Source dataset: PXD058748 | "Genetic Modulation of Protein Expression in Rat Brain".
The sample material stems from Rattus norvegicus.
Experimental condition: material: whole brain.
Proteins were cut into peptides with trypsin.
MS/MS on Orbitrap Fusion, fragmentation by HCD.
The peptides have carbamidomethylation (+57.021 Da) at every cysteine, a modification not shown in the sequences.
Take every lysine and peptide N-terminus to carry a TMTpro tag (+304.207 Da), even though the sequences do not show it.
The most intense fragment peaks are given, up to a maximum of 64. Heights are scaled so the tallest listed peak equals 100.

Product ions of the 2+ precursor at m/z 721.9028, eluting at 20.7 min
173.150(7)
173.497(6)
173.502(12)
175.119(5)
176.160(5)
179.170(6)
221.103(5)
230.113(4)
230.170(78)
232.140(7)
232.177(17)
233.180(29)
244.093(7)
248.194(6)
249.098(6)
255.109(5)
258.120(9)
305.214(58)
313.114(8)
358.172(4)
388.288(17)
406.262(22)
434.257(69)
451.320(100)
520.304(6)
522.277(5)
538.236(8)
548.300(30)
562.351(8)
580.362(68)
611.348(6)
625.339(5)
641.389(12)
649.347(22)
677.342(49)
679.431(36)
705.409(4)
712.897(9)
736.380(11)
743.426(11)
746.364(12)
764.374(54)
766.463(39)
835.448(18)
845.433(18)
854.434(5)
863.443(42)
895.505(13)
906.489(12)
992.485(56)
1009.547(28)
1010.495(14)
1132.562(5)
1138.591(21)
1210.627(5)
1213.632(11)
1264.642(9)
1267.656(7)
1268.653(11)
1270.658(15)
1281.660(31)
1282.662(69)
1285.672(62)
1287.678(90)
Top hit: ENESVEK [very high]
Share of listed intensity explained: 54%
Bond coverage: 6 of 6
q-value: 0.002
Protein match: Unc-80 homolog, NALCN channel complex subunit (Unc80, D3ZXX3)
Residues: 704-710
Organism: Rattus norvegicus
Measured neutral mass: 1441.791 Da
Matched peaks:
244.093 int. NE
305.214 intact tag
406.262 a1
434.257 b1
451.320 y1
520.304 a2
548.300 b2
562.351 y2-H2O
580.362 y2
649.347 a3
677.342 b3
679.431 y3
712.897 p-H2O++
736.380 a4
746.364 b4-H2O
764.374 b4
766.463 y4
835.448 a5
845.433 b5-H2O
863.443 b5
895.505 y5
992.485 b6
1009.547 y6